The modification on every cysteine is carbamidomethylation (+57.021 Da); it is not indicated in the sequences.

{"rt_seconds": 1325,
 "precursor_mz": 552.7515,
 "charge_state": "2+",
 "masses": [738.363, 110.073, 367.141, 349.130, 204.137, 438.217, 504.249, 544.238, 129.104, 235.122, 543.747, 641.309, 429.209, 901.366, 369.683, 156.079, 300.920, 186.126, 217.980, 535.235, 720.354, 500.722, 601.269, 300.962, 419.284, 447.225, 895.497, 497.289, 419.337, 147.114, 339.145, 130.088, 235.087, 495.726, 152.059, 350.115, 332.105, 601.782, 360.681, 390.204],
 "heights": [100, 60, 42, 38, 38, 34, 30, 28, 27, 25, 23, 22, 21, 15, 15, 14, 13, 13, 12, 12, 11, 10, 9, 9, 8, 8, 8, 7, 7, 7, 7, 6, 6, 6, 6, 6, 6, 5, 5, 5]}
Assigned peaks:
110.07  imm H
129.10  y1-H2O
130.09  y1-NH3
147.11  y1
186.13  y2-H2O
204.14  y2
235.12  int HP
339.15  a3
349.13  b3-H2O
350.12  b3-NH3
360.68  y8-H2O 2+
367.14  b3
369.68  y8 2+
390.20  y4
438.22  y9 2+
447.23  y5
495.73  y10 2+
504.25  y6
535.24  int PHGGGE
543.75  parent-H2O 2+
544.24  parent-NH3 2+
641.31  y7
720.35  y8-H2O
738.36  y8
901.37  b9
Candidates:
1. NDHPHGGGEGK (99%)
Theoretical neutral mass: 1103.4744 Da
Precursor mass error: +12.7 ppm
Bonds covered: 9 of 10
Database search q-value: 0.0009
Specificity: one end was not made by the enzyme

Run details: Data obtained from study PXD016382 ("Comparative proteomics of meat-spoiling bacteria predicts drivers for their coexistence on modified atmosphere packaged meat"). The digest was prepared with trypsin. Spectra were recorded on Q Exactive HF-X using HCD fragmentation.